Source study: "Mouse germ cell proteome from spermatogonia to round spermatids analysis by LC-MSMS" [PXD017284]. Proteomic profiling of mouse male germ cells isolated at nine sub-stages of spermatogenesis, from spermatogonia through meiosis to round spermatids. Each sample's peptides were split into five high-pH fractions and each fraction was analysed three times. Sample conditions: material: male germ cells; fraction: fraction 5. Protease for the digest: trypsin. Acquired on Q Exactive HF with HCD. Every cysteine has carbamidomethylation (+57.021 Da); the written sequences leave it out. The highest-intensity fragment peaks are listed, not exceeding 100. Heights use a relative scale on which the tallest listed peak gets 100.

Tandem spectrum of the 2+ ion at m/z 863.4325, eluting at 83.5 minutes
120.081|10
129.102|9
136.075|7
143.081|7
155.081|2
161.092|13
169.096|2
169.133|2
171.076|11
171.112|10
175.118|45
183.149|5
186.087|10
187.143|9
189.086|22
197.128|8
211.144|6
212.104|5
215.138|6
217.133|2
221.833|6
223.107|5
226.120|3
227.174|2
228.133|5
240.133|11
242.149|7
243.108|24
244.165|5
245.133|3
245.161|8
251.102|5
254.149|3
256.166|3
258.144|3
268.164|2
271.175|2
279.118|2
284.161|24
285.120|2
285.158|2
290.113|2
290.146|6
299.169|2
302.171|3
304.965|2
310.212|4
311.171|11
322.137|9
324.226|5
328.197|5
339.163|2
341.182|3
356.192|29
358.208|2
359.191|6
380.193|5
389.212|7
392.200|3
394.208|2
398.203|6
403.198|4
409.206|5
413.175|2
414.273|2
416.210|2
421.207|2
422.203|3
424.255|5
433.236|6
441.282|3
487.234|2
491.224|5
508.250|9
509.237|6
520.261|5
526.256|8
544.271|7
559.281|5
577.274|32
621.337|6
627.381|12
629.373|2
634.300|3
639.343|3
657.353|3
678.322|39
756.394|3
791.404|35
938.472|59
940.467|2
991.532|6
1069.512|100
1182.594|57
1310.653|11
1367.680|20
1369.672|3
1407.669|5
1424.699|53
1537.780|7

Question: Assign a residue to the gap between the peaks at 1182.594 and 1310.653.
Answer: That is a gap of 128.059, so it matches glutamine (Q) (residue mass 128.059).

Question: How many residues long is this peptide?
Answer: Residues: 16.

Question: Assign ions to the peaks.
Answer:
immonium F 120.081
a(2) 161.092
b(2)-H2O 171.076
internal-IG 171.112
y(1) 175.118
internal-GQ 186.087
internal-TI-CO 187.143
b(2) 189.086
internal-TI-H2O 197.128
internal-TI 215.138
internal-IGG 228.133
internal-QI 242.149
internal-GGQ 243.108
internal-MF 279.118
b(3)-H2O 284.161
internal-TGM 290.113
y(2) 290.146
internal-GQI 299.169
b(3) 302.171
b(4)-H2O 341.182
internal-IGGQ 356.192
b(4) 359.191
y(3) 389.212
internal-IMF 392.200
b(5)-H2O 398.203
internal-LTGM 403.198
b(5) 416.210
internal-QIMF 520.261
b(6)-H2O 526.256
b(6) 544.271
y(5) 577.274
b(7)-H2O 639.343
b(7) 657.353
y(6) 678.322
y(7) 791.404
y(8) 938.472
y(9) 1069.512
y(10) 1182.594
y(11) 1310.653
y(12) 1367.680
y(13)-NH3 1407.669
y(13) 1424.699
y(14) 1537.780

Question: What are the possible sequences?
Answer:
1. STIGGQIMFLTGMVDR | 0.99

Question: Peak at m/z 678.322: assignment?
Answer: Identity of m/z 678.322: y(6) - the last 6 residues (TGMVDR), charge 1+.

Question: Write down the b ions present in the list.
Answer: b2, b3, b4, b5, b6 and b7.